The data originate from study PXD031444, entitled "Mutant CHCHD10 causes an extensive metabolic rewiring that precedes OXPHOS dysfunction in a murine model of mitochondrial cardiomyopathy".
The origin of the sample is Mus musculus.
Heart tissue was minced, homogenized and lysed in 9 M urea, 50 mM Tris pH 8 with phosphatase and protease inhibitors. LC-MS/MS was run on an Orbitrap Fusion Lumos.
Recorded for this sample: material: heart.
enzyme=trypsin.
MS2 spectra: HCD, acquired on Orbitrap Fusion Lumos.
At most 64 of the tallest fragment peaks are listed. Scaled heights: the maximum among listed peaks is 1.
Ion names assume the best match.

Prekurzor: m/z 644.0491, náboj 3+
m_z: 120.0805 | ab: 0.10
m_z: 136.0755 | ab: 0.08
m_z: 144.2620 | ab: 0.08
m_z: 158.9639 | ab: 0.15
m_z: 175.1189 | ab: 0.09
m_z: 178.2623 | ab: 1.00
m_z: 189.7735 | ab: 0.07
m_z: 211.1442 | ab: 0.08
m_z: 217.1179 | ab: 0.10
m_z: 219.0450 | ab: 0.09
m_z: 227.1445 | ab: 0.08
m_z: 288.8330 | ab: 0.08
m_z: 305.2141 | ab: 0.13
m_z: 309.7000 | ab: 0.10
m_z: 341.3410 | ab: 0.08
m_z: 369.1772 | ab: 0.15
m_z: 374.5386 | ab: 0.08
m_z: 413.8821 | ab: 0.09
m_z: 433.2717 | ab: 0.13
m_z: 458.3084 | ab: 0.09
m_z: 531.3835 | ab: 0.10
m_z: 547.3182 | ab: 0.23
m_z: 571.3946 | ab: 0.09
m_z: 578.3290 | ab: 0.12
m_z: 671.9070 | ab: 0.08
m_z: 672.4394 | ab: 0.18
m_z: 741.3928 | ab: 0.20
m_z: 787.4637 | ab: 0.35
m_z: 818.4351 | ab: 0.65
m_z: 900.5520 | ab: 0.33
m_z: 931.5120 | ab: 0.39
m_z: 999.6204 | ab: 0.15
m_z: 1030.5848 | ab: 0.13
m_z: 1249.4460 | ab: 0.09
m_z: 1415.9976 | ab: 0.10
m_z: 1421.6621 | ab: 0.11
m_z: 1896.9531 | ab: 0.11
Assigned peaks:
y1: 175.12
y4: 458.31
y5: 571.39
y6: 672.44
y7: 787.46
y8: 900.55
y9: 999.62
b1: 433.27
b2: 547.32
b5: 818.44
b6: 931.51
b7: 1030.58
cleaved tag: 305.21
Best match: (tmtpro)-QNVDGLVLDTLAVIR (high)
Modified residues: a TMTpro tag on the N-terminus | Chemical formula: C79[13C]7H149N21[15N]2O26 | Theoretical neutral mass: 1929.1220 Da | Matched intensity: 47% | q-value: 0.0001 | Organism: Mus musculus | Precursor neutral mass: 1929.125 Da | Residues whose order the peaks leave open: V3-G5, A12-I14